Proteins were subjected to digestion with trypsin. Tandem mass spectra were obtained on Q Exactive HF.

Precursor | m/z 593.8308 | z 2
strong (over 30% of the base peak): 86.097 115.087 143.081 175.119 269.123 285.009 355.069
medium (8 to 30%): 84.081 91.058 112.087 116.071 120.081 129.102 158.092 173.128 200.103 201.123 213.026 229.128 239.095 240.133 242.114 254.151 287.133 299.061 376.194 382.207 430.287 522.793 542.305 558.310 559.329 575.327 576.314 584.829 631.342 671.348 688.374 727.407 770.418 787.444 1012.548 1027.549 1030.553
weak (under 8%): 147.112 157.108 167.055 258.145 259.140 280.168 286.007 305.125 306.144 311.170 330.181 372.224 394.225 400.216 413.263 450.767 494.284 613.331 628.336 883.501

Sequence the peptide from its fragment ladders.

The precursor is at m/z 593.8308, its charge is 2+, and its neutral mass is 1185.647 Da.

Beginning at water plus a proton (19.018), read the y ions from the C-terminus:
y1 175.119: +156.101 = R
y3 430.287: +255.168 = a mass that would fit R + V
y4 559.329: +129.042 = E
y5 688.374: +129.045 = E
y6 787.444: +99.070 = V
How far from the last y ion to MH+? 399.21 = a stretch of undetermined residues

Reading the b ions from the N-terminus, with a proton (1.007) as the start:
b2 143.081: +142.074 = maybe A + A
b3 200.103: +57.022 = G
b4 287.133: +87.030 = S
b5 400.216: +113.083 = L/I
b7 628.336: +228.120 = a mass that would fit D + L/I, or E + V
b 1012.548: +384.212 = a stretch of undetermined residues
From the end of the b ladder to the whole peptide (MH+, less water): 156.10 = R

Putting the steps together: [gap 142.074]GSLVEE[gap 255.168]R. This is not a full sequence. Each L may be isoleucine.

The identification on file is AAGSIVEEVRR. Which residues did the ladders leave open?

AA accounts for the 142.074 gap (calc. 142.074).
VR accounts for the 255.168 gap (calc. 255.170).
Total: 1185.647 Da calculated, 1185.647 Da from the precursor.

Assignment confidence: 99%
Fragment ions:
175.119 → y1
430.287 → y3
559.329 → y4
688.374 → y5
787.444 → y6
394.225 → y6++
450.767 → y7++
494.284 → y8++
522.793 → y9++
558.310 → y10++
143.081 → b2
200.103 → b3
287.133 → b4
400.216 → b5
628.336 → b7
1012.548 → b10
157.108 → y1-H2O
158.092 → y1-NH3
413.263 → y3-NH3
542.305 → y4-NH3
671.348 → y5-NH3
770.418 → y6-NH3
883.501 → y7-NH3
1027.549 → y9-NH3
269.123 → b4-H2O
382.207 → b5-H2O
115.087 → a2
259.140 → a4
372.224 → a5
584.829 → precursor-H2O++
173.128 → internal-SI-CO
201.123 → internal-SI
240.133 → internal-GSI-H2O
258.145 → internal-GSI
86.097 → imm L/I
112.087 → imm R-NH3